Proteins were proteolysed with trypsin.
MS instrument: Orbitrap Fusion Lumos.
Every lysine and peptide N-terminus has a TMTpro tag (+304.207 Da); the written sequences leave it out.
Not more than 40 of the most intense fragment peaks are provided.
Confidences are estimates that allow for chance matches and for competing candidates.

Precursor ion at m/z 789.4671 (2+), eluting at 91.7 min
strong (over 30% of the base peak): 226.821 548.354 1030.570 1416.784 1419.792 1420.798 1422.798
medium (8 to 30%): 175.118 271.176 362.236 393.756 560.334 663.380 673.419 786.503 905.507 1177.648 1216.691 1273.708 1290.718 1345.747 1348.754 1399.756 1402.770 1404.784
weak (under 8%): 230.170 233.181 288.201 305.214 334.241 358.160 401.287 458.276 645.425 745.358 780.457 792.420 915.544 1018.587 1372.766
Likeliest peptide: GPTLLEDFILR (very strong)
Formula: C67[13C]7H121N15[15N]2O20 | Share of listed intensity explained: 44% | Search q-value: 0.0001
Fragment matches: 175.118 y1; 271.176 y2-NH3; 288.201 y2; 305.214 intact tag; 334.241 a1; 358.160 int(LED); 362.236 b1; 401.287 y3; 548.354 y4; 560.334 b3; 645.425 a4; 663.380 y5; 673.419 b4; 780.457 precursor-H2O++; 786.503 b5; 792.420 y6; 905.507 y7; 915.544 b6; 1018.587 y8; 1030.570 b7; 1177.648 b8; 1216.691 y10; 1290.718 b9